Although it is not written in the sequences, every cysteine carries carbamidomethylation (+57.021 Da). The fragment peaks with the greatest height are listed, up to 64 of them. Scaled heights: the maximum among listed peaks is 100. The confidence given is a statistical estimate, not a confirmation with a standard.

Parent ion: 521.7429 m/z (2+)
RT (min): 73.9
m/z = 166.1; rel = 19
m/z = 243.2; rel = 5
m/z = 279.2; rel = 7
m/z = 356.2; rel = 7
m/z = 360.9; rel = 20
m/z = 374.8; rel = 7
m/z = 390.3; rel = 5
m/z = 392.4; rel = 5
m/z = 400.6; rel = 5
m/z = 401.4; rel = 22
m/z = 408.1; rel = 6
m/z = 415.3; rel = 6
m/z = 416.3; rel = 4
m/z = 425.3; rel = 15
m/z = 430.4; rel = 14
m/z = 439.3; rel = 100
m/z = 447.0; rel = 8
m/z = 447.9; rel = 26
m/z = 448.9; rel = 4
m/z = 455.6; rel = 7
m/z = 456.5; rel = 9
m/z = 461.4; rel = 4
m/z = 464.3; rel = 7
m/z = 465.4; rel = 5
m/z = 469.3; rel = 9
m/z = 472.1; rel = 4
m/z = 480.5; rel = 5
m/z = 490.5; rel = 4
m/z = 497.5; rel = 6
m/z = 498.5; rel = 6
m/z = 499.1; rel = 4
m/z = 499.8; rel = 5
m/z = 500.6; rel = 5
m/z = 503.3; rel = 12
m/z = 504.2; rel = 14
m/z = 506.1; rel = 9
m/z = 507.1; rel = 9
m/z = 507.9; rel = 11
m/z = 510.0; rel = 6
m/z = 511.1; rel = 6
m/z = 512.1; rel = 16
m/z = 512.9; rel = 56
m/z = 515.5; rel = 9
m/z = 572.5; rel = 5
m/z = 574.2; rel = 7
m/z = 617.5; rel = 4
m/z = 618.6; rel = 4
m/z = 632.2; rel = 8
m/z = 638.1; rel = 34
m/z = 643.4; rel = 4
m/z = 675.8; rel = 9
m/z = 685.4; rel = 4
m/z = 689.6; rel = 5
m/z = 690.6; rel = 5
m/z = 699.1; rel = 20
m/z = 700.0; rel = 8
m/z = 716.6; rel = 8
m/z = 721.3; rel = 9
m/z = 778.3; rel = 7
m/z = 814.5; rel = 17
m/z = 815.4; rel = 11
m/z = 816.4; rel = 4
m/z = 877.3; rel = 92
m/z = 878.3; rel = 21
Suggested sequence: GRNMDFGVF
Confidence: near certain, 98%
Runners-up: none in contention
Mods: none
Explained intensity: 40%
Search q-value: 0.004
Precursor neutral mass: 1041.471 Da
Stretches of unproven order: G1-D5
Peak labels: 166.1 is y1, 439.3 is b8^2, 469.3 is y4, 512.9 is precursor-18^2, 574.2 is b5, 721.3 is b6, 778.3 is b7, 877.3 is b8, 878.3 is b8 13C

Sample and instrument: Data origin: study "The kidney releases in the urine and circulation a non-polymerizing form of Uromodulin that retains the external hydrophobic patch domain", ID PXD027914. Sample origin: Homo sapiens. Recorded for this sample: method: Orbitrap Fusion Lumos, chymotrypsin digest, CID. Cleavage enzyme: chymotrypsin. Fragmentation mode: CID. The fragment scans are low resolution (about ±0.5 m/z).